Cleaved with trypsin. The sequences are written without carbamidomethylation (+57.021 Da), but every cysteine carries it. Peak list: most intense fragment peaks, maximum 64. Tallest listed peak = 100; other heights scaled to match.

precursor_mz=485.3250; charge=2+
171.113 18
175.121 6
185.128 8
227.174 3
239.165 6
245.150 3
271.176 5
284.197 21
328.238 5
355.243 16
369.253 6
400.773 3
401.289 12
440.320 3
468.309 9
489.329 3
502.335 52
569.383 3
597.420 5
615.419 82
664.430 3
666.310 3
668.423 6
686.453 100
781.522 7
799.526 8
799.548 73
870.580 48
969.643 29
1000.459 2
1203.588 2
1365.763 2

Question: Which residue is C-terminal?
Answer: R = arginine.

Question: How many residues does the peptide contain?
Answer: It has 9 residues.

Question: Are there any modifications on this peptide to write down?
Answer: No, none to report.

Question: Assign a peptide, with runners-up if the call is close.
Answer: VALALTLLR
Confidence: firm

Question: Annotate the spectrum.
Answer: [(686.453, "y6"), (615.419, "y5"), (799.548, "y7"), (502.335, "y4"), (870.580, "y8"), (969.643, "parent"), (284.197, "b3"), (171.113, "b2"), (401.289, "y3"), (468.309, "b5"), (185.128, "internal AL"), (781.522, "y7-H2O"), (175.121, "y1"), (369.253, "internal ALAL"), (597.420, "y5-H2O"), (271.176, "y2-NH3"), (227.174, "internal LL"), (664.430, "b7-H2O")]